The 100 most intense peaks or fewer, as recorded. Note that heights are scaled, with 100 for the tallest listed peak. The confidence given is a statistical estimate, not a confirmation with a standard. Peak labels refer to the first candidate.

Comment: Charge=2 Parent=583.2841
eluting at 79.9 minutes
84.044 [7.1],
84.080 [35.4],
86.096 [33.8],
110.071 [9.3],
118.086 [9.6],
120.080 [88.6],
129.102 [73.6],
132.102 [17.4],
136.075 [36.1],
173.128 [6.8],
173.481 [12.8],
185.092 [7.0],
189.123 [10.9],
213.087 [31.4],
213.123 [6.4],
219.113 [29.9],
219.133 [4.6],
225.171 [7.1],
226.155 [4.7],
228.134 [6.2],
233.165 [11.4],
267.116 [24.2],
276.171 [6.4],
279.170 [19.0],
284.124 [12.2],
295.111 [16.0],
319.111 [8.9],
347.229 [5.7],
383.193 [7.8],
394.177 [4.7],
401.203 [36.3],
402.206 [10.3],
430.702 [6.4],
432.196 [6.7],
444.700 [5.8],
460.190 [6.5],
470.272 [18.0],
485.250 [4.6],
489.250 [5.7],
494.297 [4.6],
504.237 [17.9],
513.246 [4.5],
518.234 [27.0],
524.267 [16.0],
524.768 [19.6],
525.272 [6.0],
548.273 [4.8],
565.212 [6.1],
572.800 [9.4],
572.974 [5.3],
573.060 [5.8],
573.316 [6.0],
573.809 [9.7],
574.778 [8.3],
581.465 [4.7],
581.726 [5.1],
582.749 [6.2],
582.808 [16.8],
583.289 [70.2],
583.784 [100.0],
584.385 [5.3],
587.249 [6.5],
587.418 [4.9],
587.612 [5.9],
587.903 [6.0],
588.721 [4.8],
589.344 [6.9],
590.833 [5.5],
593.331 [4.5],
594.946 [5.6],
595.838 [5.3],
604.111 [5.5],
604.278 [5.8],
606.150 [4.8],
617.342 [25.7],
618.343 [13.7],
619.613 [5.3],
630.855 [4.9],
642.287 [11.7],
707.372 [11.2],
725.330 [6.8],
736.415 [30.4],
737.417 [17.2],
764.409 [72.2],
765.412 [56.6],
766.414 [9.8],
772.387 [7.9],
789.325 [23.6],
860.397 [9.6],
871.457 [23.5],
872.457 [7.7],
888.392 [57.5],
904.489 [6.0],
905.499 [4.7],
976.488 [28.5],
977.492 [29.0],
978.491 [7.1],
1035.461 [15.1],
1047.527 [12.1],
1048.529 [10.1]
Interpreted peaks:
ion	m/z
y1 +I	132.102
y2 +S	219.133
y3 +K	347.229
y4 +F	494.297
y6 +DY	772.387
y7 +V	871.457
b2 +YM	295.111
b3 +V	394.177
a2	267.116
imm K-NH3	84.080
imm L/I	86.096
imm F	120.080
imm Y	136.075
y7 iso1	872.457
Best hit: YMVDYFKSI
Match confidence: 99%
PTMs: none; Molecular formula: C56H80N10O15S; Precursor error: +1.0 ppm; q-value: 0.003; Protein: NPC intracellular cholesterol transporter 1 (NPC1, O15118); Residues: 871-879; Taxon: Homo sapiens; Residues whose order the peaks leave open: Y1-M2, D4-Y5

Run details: Organism of origin: Homo sapiens. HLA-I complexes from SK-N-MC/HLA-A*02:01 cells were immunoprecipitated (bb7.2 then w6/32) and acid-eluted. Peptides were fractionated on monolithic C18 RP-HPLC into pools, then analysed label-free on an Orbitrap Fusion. Sample conditions: run type: fraction series; strain: SK-N-MC expressing HLA-A*02:01; material: cells; health: Ewing sarcoma; treatment: interferon gamma; dose: 100 IU/mL; time: 24 h; extract: HLA class I peptides (bb7.2 immunoprecipitation); fraction: 8. Take into account that no protease digestion was applied to these peptides. Fragment spectra were generated by HCD and measured on Orbitrap Fusion.